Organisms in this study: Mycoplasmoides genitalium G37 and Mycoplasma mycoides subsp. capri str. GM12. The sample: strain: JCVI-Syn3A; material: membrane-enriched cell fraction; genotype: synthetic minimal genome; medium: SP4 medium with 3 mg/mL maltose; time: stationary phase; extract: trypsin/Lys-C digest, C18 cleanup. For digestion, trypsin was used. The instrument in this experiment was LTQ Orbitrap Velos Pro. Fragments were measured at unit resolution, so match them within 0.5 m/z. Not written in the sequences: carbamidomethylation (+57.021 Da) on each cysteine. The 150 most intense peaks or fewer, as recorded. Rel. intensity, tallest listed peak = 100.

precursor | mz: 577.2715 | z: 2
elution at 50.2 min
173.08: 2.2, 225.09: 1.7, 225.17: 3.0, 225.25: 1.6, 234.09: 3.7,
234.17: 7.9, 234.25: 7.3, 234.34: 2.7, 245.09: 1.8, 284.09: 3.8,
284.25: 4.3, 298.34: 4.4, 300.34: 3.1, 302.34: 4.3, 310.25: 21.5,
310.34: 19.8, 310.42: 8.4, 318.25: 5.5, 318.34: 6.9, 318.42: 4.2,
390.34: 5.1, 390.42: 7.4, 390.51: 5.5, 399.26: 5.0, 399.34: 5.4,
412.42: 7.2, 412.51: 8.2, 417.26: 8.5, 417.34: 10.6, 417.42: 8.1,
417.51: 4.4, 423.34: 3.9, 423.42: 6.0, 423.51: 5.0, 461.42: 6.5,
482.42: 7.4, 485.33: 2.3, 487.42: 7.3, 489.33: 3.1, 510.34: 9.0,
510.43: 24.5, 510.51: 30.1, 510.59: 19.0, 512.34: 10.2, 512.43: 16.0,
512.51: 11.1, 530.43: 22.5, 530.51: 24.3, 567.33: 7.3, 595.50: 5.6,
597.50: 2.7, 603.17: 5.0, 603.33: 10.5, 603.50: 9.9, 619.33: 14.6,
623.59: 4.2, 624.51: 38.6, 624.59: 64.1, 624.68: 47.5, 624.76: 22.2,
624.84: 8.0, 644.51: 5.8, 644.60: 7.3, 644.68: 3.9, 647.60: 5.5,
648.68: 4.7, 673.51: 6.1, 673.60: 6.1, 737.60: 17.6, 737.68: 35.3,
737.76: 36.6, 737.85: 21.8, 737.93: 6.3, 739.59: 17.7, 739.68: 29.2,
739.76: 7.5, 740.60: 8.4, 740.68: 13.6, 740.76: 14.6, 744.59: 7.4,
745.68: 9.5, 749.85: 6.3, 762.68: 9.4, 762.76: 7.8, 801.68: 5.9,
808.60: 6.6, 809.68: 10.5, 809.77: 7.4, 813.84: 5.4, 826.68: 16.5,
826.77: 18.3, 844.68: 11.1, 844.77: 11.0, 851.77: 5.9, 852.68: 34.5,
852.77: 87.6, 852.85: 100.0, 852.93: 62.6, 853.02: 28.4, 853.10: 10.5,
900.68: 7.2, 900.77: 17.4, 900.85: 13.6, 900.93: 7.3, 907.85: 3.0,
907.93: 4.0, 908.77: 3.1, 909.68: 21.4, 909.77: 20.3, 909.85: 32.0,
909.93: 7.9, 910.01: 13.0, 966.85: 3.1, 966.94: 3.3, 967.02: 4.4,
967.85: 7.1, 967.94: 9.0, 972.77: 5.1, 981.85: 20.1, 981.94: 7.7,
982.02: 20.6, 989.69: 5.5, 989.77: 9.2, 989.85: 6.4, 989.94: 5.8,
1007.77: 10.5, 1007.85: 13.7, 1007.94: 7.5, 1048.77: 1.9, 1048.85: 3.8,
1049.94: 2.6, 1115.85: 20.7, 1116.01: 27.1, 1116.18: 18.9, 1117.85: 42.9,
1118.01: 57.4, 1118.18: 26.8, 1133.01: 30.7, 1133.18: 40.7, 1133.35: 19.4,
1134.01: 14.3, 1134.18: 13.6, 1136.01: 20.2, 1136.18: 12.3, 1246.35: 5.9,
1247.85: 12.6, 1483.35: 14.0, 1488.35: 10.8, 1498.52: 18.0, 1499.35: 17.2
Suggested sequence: DGEDLNSIYK
Conf.: moderate
Neutral mass: 1152.528 Da
Peak identities: 310.25 -> y2 +YK, 423.42 -> y3 +I, 510.51 -> y4 +S, 624.59 -> y5 +N, 737.76 -> y6 +L, 852.85 -> y7 +D, 981.85 -> y8 +E, 302.34 -> b3 +DGE, 417.34 -> b4 +D, 530.51 -> b5 +L, 644.60 -> b6 +N, 844.68 -> b8 +SI, 1007.85 -> b9 +Y, 284.25 -> b3-H2O, 399.34 -> b4-H2O, 512.43 -> b5-H2O, 826.77 -> b8-H2O, 989.77 -> b9-H2O